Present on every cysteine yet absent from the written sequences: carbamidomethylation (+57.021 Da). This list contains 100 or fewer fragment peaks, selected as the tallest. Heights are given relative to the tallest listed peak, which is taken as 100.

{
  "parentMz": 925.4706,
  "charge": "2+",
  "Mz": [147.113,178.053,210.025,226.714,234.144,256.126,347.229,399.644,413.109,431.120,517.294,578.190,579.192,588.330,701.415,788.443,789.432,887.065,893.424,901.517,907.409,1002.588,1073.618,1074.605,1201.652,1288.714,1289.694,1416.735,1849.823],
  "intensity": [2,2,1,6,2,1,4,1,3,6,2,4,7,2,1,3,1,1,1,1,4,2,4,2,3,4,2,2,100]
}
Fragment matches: 147.113 y1 +K | 517.294 y4 +EIQ | 588.330 y5 +A | 701.415 y6 +L | 788.443 y7 +S | 1002.588 y9 +TL | 1073.618 y10 +A | 1288.714 y12 +SQ | 256.126 b3-H2O
Match: TTACQSQATLSLAEIQK
How sure: 0.90
Precursor mass error: +0.8 ppm; Explained intensity: 12%; Backbone bonds with an ion: 8 of 16; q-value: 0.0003; Protein match: GRB10-interacting GYF protein 2 (GIGYF2, Q6Y7W6); Location: 935-951; Measured neutral mass: 1848.927 Da; Termini: one end was not made by the enzyme

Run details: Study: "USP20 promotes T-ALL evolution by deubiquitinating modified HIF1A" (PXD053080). The sample analysed here came from Homo sapiens. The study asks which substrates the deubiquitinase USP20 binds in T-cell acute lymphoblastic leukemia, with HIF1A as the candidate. Sample conditions: material: cell lysate immunoprecipitate; genotype: USP20-Flag overexpression; treatment: anti-Flag (USP20-Flag) pull-down. Proteins were digested with trypsin. Run on Orbitrap Exploris 480. These are deconvoluted peaks, so an ion of higher charge, the precursor included, can appear at its 1+ m/z.